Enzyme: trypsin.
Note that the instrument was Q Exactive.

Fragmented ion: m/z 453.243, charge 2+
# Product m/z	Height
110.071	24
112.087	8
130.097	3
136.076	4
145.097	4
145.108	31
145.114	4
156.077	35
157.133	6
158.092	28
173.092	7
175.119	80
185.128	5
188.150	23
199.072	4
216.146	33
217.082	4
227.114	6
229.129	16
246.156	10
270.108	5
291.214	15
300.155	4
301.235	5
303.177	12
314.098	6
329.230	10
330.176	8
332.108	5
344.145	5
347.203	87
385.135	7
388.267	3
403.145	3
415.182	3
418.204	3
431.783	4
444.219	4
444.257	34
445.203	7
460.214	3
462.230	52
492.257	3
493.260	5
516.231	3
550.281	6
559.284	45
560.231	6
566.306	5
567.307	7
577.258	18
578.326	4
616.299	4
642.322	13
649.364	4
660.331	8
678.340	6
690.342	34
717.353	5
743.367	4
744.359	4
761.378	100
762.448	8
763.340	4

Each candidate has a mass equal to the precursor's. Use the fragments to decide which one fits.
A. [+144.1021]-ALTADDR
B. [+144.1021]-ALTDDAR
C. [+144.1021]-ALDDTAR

Option C, [+144.1021]-ALDDTAR.

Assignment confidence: very strong
Matched peaks: 112.087 [imm R-NH3]; 145.097 [int(TA-CO)]; 145.108 [cleaved tag]; 158.092 [y1-NH3]; 173.092 [int(TA)]; 175.119 [y1]; 188.150 [a1]; 199.072 [int(DT-H2O)]; 216.146 [b1]; 217.082 [int(DT)]; 229.129 [y2-NH3]; 246.156 [y2]; 301.235 [a2]; 314.098 [int(DDT-H2O)]; 329.230 [b2]; 330.176 [y3-NH3]; 332.108 [int(DDT)]; 344.145 [int(LDD)]; 347.203 [y3]; 403.145 [int(DDTA)]; 444.219 [y4-H2O]; 444.257 [b3]; 445.203 [y4-NH3]; 462.230 [y4]; 559.284 [b4]; 560.231 [y5-NH3]; 577.258 [y5]; 642.322 [b5-H2O]; 660.331 [b5]; 690.342 [y6]